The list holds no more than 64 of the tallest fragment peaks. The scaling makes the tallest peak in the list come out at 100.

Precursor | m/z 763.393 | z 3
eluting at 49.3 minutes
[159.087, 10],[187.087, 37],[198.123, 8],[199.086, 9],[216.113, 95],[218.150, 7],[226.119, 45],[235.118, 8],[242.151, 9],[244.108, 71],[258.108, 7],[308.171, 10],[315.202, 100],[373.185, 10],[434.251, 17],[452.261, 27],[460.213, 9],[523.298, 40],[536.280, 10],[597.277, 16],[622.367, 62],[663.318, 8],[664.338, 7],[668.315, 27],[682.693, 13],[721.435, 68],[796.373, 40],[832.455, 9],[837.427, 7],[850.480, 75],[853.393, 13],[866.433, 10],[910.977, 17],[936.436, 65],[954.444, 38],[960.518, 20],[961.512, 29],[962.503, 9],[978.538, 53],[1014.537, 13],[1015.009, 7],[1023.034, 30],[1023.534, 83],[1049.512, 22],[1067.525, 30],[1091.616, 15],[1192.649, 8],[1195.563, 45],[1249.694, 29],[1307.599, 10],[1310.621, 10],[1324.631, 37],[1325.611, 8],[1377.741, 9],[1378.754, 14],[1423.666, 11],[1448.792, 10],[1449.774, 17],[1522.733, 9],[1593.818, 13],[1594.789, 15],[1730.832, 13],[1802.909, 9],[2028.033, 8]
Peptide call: GWPQFSHAQGTLQEVVAHPAK
Confidence: 0.99
Theoretical neutral mass: 2287.1498 Da | Share of listed intensity explained: 59% | Backbone bonds with an ion: 13 of 20 | Protein match: Enoyl reductase (ER) domain-containing protein (SMACR_06812, A0A8S8ZI93) | Organism: Sordaria macrospora | Precursor neutral mass: 2287.157 Da
Marked peaks: int PQ-CO (198.123), a2 (216.113), y2 (218.150), int PQ (226.119), int HP (235.118), int LQ (242.151), b2 (244.108), int QE (258.108), int VAH (308.171), y3 (315.202), int PQF (373.185), y4-H2O (434.251), y4 (452.261), y5 (523.298), int PQFSH (597.277), y6 (622.367), int PQFSHA (668.315), y7 (721.435), y8 (850.480), y9-H2O (960.518), y9-NH3 (961.512), y9 (978.538), y19^2 (1023.034), y10 (1091.616), y12 (1249.694), b12 (1310.621), y13 (1377.741), y13 isotope (1378.754), y14 (1448.792), y17-NH3 (1802.909), y19-NH3 (2028.033)

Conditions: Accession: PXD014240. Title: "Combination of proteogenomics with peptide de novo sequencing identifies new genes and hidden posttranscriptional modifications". Taxon: Sordaria macrospora. The sample: strain: R19027 (wild type); genotype: wild type; genome: PRJNA391581; material: mycelium; time: 7 days; medium: BMM liquid medium; method: trypsin digestion, pH 8. Peptides were generated by digestion with trypsin.